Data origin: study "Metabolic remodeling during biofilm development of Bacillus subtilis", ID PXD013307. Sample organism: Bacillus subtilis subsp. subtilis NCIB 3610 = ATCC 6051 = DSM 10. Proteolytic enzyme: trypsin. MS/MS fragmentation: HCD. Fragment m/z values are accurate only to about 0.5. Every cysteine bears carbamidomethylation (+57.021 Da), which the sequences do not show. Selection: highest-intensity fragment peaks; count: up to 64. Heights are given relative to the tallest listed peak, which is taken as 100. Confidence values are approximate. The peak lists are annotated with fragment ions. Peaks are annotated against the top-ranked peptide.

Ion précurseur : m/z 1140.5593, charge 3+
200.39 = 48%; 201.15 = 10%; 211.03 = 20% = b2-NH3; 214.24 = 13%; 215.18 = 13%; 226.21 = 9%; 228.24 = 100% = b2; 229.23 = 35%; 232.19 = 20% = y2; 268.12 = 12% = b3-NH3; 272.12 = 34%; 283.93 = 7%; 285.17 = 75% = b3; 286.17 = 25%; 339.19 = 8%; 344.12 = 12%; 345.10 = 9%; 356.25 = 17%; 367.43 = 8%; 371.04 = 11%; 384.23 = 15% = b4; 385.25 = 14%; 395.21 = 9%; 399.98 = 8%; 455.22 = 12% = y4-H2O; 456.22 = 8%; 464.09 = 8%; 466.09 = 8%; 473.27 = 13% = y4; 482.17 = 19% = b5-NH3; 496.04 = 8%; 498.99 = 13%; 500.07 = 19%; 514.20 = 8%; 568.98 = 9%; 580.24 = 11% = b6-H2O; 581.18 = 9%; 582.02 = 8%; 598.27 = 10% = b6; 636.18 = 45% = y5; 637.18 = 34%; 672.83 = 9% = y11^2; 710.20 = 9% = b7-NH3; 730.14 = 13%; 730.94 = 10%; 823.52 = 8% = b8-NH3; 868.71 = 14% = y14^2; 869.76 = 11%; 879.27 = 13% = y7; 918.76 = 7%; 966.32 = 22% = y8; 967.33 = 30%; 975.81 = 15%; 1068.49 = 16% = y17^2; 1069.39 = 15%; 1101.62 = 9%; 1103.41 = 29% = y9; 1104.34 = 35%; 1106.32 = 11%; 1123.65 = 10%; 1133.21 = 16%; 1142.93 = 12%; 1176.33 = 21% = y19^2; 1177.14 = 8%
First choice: NLGVDVELDNSEWNVYIDKLHSQDYQIGR
Confidence: 99%
Chemical formula: C150H227N41O51
Calculated monoisotopic mass: 3418.6430 Da
Precursor error: +3.8 ppm
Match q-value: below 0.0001
Protein: Oligopeptide-binding protein OppA (oppA, P24141)
Organism: Bacillus subtilis
Measured neutral mass: 3418.656 Da
Order taken from the database: N1-L2, D5-V6, E7-N10, S11-E12, W13-V15, Y16-D18, K19-L20, Q23-D24, Q26-I27, G28-R29